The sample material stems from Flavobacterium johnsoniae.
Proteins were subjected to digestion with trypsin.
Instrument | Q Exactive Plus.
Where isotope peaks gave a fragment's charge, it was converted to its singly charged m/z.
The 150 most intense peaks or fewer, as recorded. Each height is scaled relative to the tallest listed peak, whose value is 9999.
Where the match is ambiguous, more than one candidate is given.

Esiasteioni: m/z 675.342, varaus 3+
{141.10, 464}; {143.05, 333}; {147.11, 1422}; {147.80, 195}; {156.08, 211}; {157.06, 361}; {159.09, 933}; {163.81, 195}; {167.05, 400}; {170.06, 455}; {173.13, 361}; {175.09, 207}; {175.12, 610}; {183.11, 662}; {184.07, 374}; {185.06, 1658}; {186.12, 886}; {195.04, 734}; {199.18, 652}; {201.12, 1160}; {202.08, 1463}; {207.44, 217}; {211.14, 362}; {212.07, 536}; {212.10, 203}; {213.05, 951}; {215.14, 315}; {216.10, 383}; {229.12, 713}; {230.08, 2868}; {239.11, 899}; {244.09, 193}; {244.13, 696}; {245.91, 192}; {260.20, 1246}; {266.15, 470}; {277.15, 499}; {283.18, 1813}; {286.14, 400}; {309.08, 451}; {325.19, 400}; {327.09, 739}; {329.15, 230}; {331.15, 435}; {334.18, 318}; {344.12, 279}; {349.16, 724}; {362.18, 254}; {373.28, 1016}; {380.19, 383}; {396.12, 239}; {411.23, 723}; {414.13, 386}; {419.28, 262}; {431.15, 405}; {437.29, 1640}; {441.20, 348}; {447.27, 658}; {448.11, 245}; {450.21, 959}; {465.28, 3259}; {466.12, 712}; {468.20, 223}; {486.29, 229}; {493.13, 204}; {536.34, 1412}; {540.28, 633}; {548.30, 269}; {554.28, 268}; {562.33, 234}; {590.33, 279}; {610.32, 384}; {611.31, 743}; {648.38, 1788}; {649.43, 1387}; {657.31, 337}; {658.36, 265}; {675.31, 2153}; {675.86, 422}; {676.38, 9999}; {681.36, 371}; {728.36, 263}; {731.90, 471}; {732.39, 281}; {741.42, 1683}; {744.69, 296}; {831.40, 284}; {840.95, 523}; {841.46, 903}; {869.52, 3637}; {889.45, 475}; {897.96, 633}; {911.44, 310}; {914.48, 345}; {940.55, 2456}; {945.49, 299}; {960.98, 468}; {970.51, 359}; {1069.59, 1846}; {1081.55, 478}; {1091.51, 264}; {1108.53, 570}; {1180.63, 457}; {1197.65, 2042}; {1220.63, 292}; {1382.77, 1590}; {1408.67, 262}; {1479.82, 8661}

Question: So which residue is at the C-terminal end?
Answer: K = lysine.

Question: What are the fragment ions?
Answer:
- y1, 147.11
- a2, 202.08
- b2-H2O, 212.07
- int(NP), 212.10
- b2-NH3, 213.05
- b2, 230.08
- y2, 260.20
- int(YL), 277.15
- int(PK[Carbamidomethyl]), 283.18
- b3-NH3, 327.09
- int(QEA), 329.15
- b3, 344.12
- y3, 373.28
- int(PK[Carbamidomethyl]Q), 411.23
- b4-NH3, 414.13
- b4, 431.15
- y4, 536.34
- int(PK[Carbamidomethyl]QE), 540.28
- y10-H2O^2, 590.33
- int(PK[Carbamidomethyl]QEA), 611.31
- y5, 649.43
- y12-NH3^2, 731.90
- y14^2, 840.95
- y7, 869.52
- y15-NH3^2, 889.45
- y15^2, 897.96
- y8, 940.55
- y9, 1069.59
- y10-NH3, 1180.63
- y10, 1197.65
- y11, 1382.77
- y12, 1479.82

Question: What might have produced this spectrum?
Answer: DNNSNPK[Carbamidomethyl]QEAGYLYLIK (90%)

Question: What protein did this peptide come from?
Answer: Conserved repeat domain protein (Fjoh_3952, A5FCV7), residues 3175 to 3191.